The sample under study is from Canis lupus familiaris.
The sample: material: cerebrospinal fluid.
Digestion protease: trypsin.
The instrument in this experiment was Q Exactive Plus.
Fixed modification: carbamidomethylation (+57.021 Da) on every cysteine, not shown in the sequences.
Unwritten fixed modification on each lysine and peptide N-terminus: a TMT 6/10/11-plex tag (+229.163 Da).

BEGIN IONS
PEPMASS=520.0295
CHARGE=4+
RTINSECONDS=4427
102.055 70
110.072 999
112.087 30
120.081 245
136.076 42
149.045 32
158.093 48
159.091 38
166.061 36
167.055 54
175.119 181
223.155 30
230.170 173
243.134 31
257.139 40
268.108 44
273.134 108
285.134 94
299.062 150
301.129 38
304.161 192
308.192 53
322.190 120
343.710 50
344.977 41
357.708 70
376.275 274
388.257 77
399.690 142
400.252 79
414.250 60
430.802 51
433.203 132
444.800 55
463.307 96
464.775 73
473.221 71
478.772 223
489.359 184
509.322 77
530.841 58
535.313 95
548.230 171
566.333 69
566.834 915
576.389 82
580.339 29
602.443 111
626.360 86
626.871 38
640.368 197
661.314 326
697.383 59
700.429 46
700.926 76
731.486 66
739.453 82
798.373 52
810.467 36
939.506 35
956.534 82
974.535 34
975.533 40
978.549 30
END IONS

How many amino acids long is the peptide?
Number of residues: 13.

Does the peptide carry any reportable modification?
None to report.

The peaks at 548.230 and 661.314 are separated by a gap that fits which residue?
Delta = 113.084; match: leucine or isoleucine (L/I) (residue mass 113.084).

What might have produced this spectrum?
KTSLEDFHLDEER 99%

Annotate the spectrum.
102.055 (E immonium), 110.072 (H immonium), 112.087 (R-NH3 immonium), 120.081 (F immonium), 158.093 (y1-NH3), 175.119 (y1), 230.170 (cleaved tag), 243.134 (int. LE), 257.139 (int. FH-CO), 285.134 (int. FH), 304.161 (y2), 388.257 (b3²⁺), 399.690 (y6²⁺), 433.203 (y3), 444.800 (b4²⁺), 473.221 (y7²⁺), 509.322 (b5²⁺), 548.230 (y4), 566.834 (b6²⁺), 640.368 (b7²⁺), 661.314 (y5), 798.373 (y6)